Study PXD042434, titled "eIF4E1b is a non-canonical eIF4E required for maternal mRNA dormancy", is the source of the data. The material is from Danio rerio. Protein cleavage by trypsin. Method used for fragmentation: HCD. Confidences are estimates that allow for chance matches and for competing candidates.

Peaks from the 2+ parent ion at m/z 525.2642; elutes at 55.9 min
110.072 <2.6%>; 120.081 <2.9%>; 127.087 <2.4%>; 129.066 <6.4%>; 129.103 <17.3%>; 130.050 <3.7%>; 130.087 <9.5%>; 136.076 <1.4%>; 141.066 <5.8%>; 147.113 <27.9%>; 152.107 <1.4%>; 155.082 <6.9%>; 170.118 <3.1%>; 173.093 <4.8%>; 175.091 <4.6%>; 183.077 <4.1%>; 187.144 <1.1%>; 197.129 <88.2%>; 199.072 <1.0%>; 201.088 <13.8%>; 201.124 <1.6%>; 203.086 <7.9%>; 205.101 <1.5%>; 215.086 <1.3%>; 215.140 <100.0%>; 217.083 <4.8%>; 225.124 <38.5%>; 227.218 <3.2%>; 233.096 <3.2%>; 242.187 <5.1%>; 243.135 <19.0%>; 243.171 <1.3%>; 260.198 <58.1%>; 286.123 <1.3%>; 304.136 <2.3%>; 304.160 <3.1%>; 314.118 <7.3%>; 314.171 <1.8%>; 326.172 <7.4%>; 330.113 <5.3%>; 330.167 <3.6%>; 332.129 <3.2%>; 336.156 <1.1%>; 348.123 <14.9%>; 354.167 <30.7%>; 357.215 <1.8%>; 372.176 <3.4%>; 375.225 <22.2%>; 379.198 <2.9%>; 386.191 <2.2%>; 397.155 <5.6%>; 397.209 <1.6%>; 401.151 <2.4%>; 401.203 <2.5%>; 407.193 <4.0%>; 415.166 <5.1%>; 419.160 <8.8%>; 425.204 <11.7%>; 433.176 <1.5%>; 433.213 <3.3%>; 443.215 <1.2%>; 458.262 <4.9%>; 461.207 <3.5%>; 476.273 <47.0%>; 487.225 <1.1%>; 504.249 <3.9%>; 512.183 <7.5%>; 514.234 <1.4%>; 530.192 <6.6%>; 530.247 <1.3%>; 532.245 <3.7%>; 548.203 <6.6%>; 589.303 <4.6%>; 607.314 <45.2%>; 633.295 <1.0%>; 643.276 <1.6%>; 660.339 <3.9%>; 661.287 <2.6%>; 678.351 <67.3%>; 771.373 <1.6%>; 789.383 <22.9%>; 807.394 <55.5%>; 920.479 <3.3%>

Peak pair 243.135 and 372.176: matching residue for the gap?
The residue mass of glutamate (E) is 129.043, which matches the gap of 129.041.

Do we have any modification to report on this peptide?
None.

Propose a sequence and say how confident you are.
ELEAMTDLK
Confidence: 99%
Other possibilities: -

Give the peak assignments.
y1 (147.113), y2 (260.198), y3 (375.225), y4 (476.273), y5 (607.314), y5²⁺ (304.160), y6 (678.351), y7 (807.394), y8 (920.479), b2 (243.135), b3 (372.176), b4 (443.215), y1-H2O (129.103), y1-NH3 (130.087), y2-H2O (242.187), y2-NH3 (243.171), y3-H2O (357.215), y4-H2O (458.262), y5-H2O (589.303), y6-H2O (660.339), y7-H2O (789.383), b2-H2O (225.124), b3-H2O (354.167), b4-H2O (425.204), a2 (215.140), int(EA-CO) (173.093), int(AM-CO) (175.091), int(EA-H2O) (183.077), int(TD-H2O) (199.072), int(EA) (201.088), int(AM) (203.086), int(MT-CO) (205.101), int(MT-H2O) (215.086), int(TD) (217.083), int(MT) (233.096), int(AMT-H2O) (286.123), int(AMT) (304.136), int(EAM-H2O) (314.118), int(LEA) (314.171), int(MTD-H2O) (330.113), int(TDL) (330.167), int(EAM) (332.129), int(MTD) (348.123), int(AMTD) (419.160), int(EAMT) (433.176), int(MTDL) (461.207)

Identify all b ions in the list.
b2, b3 and b4.

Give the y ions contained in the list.
y1, y2, y3, y4, y5, y6, y7 and y8.